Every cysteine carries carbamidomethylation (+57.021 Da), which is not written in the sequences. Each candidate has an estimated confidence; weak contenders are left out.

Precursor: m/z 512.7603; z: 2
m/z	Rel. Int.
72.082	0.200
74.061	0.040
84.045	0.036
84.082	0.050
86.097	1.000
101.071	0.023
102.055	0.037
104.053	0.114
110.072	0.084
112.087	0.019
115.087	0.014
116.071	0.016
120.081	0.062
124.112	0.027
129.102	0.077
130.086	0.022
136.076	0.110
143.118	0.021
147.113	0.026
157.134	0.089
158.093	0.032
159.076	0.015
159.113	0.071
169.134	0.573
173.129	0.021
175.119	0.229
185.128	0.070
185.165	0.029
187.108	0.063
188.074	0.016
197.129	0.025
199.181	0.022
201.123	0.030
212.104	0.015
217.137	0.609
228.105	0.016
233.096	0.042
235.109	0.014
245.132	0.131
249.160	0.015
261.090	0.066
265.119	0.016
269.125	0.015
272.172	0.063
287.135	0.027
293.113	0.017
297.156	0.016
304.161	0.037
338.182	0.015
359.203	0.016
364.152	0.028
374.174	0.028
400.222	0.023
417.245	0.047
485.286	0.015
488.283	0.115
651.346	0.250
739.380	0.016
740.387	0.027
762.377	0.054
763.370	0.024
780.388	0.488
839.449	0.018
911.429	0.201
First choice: IMEYALER, 0.99
Formula: C45H73N11O14S
Monoisotopic mass: 1023.5059 Da
Mass error: +0.1 ppm
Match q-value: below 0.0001
Observed mass: 1023.506 Da
Order not shown by the fragments: none
Explained peaks:
- 84.045: immonium E-H2O
- 86.097: immonium L/I
- 102.055: immonium E
- 104.053: immonium M
- 112.087: immonium R-NH3
- 136.076: immonium Y
- 157.134: int AL-CO
- 158.093: y1-NH3
- 175.119: y1
- 185.128: int AL
- 217.137: a2
- 233.096: int ME-CO
- 235.109: int YA
- 245.132: b2
- 261.090: int ME
- 265.119: int EY-CO
- 287.135: y2-NH3
- 293.113: int EY
- 304.161: y2
- 364.152: int EYA
- 374.174: b3
- 400.222: y3-NH3
- 417.245: y3
- 488.283: y4
- 651.346: y5
- 762.377: y6-H2O
- 780.388: y6
- 911.429: y7

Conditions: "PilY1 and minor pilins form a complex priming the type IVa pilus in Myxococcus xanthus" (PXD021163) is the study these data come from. This sample is of Myxococcus xanthus DK 1622 origin. Experimental condition: strain: DK1622 derivative. Digestion was done with trypsin. Which instrument? Q Exactive.